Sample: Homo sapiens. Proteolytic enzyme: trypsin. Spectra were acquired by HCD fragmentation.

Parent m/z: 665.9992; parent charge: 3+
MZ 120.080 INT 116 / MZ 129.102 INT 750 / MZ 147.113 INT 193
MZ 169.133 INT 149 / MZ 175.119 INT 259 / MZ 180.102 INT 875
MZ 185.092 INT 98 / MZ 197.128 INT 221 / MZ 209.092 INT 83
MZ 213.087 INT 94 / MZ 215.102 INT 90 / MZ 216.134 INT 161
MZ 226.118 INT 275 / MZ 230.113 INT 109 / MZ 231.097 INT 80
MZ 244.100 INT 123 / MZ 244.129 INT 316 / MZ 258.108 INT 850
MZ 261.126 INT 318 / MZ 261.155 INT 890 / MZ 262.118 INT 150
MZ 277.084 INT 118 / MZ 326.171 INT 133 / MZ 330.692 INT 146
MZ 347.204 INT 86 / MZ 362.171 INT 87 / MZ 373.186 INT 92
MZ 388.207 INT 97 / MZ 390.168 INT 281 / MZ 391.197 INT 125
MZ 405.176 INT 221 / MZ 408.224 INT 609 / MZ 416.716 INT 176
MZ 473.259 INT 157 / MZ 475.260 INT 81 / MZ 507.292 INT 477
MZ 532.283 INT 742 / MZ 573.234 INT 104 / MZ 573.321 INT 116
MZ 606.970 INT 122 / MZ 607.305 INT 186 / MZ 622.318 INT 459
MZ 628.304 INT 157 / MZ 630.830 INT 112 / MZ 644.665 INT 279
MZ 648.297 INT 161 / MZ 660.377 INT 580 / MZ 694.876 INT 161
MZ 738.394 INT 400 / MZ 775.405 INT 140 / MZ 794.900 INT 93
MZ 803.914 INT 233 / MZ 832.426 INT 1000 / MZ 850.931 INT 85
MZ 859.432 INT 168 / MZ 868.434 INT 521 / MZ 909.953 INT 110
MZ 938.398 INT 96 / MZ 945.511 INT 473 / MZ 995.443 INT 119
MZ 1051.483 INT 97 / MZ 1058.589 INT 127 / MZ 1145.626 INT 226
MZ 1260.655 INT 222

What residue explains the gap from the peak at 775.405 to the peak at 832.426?
Spacing 57.021 -> glycine (G), residue mass 57.021.

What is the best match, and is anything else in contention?
LM[+15.9949]EMSKDSLLGDKGQTAR
Confidence in the match: confident

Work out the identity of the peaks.
y1 = 175.119 | y3 = 347.204 | y4 = 475.260 | y5 = 532.283 | y6 = 660.377 | y6^2 = 330.692 | y7 = 775.405 | y7^2 = 388.207 | y8 = 832.426 | y8^2 = 416.716 | y9 = 945.511 | y9^2 = 473.259 | y10 = 1058.589 | y11 = 1145.626 | y11^2 = 573.321 | y12 = 1260.655 | y12^2 = 630.830 | y13^2 = 694.876 | y14^2 = 738.394 | y15^2 = 803.914 | y16^2 = 868.434 | y17^3 = 628.304 | b2 = 261.126 | b3 = 390.168 | b8 = 938.398 | b9 = 1051.483 | y12-NH3^2 = 622.318 | y16-H2O^2 = 859.432 | b2-CH4SO = 197.128 | b3-CH4SO = 326.171 | a3 = 362.171 | p-CH4SO^3 = 644.665 | SK internal = 216.134 | QT internal = 230.113 | KD internal = 244.129 | M[+15.9949]E internal = 277.084